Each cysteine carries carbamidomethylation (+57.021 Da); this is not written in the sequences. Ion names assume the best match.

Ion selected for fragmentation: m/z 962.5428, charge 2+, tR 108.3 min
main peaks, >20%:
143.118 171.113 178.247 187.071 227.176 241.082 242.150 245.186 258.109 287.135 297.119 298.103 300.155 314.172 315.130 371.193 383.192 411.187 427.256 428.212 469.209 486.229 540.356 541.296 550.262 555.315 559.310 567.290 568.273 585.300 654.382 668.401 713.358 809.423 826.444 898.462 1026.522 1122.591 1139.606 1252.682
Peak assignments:
245.186 → y2 +LL
559.310 → y5 +QEG
486.229 → b6
585.300 → b7 +V
713.358 → b8 +Q
826.444 → b9 +I
1026.522 → b11 +AE
1139.606 → b12 +L
1252.682 → b13 +L
227.176 → y2-H2O
541.296 → y5-H2O
654.382 → y6-H2O
469.209 → b6-NH3
567.290 → b7-H2O
568.273 → b7-NH3
809.423 → b9-NH3
143.118 → internal-AV-CO
171.113 → internal-AV
187.071 → internal-EG
242.150 → internal-QI
258.109 → internal-QE
287.135 → internal-ATN
297.119 → internal-QEG-H2O
300.155 → internal-EGL
314.172 → internal-IAE
315.130 → internal-QEG
371.193 → internal-LQE
427.256 → internal-IAEL
428.212 → internal-LQEG
Proposed sequence: GAATNAVQIAELLLQEGLL (confident)
Formula: C85H146N22O28; Monoisotopic mass: 1923.0677 Da; Precursor neutral mass: 1923.071 Da; Residues whose order the peaks leave open: G1-A6, A10-E11, Q15-G17

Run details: The material is from Moorella thermoacetica ATCC 39073. The sample: strain: ATCC 39073. Peptides were generated by digestion with trypsin. Measured on Orbitrap Fusion Lumos (HCD).